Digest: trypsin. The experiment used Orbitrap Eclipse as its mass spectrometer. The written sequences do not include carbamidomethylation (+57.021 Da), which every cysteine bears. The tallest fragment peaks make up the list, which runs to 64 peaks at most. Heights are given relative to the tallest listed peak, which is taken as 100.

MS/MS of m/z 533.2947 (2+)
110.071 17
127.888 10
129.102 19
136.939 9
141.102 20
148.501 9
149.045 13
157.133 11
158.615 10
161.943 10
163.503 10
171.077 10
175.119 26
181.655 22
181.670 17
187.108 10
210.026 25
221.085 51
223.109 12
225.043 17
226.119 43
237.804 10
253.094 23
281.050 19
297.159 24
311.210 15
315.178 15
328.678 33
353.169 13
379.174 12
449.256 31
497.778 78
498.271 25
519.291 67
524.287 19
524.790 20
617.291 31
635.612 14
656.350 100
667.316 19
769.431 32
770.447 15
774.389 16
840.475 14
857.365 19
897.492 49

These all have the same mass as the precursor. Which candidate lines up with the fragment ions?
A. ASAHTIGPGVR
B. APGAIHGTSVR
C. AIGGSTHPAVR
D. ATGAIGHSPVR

B
Tally of matched b and y ions: 2 for A, 11 for B, 2 for C and 2 for D.

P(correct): 99%
Labelled peaks: 175.119 y1; 519.291 y5; 656.350 y6; 328.678 y6(2+); 769.431 y7; 840.475 y8; 897.492 y9; 449.256 y9(2+); 497.778 y10(2+); 226.119 b3; 297.159 b4; 774.389 b9-H2O; 141.102 a2; 524.287 prec-H2O(2+); 524.790 prec-NH3(2+); 187.108 internal SV; 110.071 imm H